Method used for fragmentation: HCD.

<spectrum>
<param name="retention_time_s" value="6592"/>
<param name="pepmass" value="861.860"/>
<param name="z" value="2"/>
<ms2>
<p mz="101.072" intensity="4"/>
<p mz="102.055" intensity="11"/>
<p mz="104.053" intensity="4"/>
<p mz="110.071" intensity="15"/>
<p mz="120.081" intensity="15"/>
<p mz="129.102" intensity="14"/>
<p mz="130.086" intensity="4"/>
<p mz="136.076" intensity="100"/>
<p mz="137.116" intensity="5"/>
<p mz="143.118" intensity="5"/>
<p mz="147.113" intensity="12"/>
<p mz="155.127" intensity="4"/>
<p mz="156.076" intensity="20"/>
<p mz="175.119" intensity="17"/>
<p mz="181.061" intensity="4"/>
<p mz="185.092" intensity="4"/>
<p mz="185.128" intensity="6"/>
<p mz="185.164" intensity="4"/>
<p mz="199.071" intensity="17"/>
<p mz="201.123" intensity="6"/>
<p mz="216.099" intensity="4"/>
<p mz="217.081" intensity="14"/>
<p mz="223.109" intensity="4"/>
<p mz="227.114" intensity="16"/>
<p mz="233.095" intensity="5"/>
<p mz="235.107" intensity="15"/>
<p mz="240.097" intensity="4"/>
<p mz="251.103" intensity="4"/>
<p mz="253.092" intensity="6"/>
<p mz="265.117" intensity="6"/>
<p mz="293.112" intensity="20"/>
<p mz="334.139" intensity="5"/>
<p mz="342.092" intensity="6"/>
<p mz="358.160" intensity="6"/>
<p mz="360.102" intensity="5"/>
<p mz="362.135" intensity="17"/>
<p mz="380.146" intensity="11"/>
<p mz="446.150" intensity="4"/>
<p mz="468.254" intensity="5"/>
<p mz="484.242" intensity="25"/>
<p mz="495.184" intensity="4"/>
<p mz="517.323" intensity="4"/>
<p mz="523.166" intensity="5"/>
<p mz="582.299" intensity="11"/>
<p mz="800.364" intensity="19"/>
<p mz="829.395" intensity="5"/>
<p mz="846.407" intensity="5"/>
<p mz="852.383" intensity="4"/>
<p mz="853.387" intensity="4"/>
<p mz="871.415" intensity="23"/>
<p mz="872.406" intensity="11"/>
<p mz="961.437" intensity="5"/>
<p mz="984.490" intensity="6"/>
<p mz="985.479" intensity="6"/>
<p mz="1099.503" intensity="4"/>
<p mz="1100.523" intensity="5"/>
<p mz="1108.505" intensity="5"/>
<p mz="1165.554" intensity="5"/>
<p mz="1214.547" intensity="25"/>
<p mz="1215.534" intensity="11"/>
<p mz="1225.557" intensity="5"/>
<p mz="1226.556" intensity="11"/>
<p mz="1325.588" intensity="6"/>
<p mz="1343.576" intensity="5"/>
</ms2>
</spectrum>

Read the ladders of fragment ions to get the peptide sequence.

The 2+ precursor at m/z 861.860 corresponds to a neutral mass of 1721.705 Da.

y series, C-terminal end first, starting from the mass of water plus a proton (19.018):
y1 156.076: +137.058 = H
y2 227.114: +71.038 = A
y4 468.254: +241.140 = possibly L/I + Q (order not shown)
y5 582.299: +114.045 = N
y7 800.364: +218.065 = possibly A + M(+15.99), or M + S (order not shown)
y8 871.415: +71.051 = A
y9 984.490: +113.075 = L/I
y10 1099.503: +115.013 = D
y11 1214.547: +115.044 = a mass that would fit D
y12 1343.576: +129.029 = E
The gap from the last y ion to the whole peptide (MH+) is 379.14, which corresponds to a stretch that the mass alone does not identify

b series, N-terminal residue first, counted from a proton (1.007):
b2 217.081: +216.074 = possibly D + T, or E + S (order not shown)
b3 380.146: +163.065 = Y

Result: [gap 216.074]YE[gap 115.044]DLA[gap 218.065]N[gap 241.140]AH, incomplete where a mass is shown. Mass does not tell L from I, so L stands for either.

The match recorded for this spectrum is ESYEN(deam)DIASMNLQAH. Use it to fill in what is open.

216.074 = ES (calculated 216.075)
115.044 = N(deam) (calculated 115.027)
218.065 = SM (calculated 218.073)
241.140 = LQ (calculated 241.143)
Its calculated mass is 1721.720 Da, and the precursor gives 1721.705.

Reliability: 90%
Annotation:
- 136.076: Imm-Y
- 484.242: y9-NH3²⁺
- 1214.547: y11
- 871.415: y8
- 293.112: internal YE
- 156.076: y1
- 800.364: y7
- 362.135: b3-H2O
- 199.071: b2-H2O
- 227.114: y2
- 110.071: Imm-H
- 217.081: b2
- 102.055: a1
- 380.146: b3
- 582.299: y5
- 342.092: internal EN(deam)D-H2O
- 984.490: y9
- 265.117: internal YE-CO
- 185.128: internal IA
- 1325.588: y12-H2O
- 360.102: internal EN(deam)D
- 1343.576: y12
- 523.166: internal YEN(deam)D
- 468.254: y4
- 101.072: Imm-Q
- 104.053: Imm-M
- 223.109: internal SY-CO
- 1099.503: y10
- 251.103: internal SY
- 853.387: y8-H2O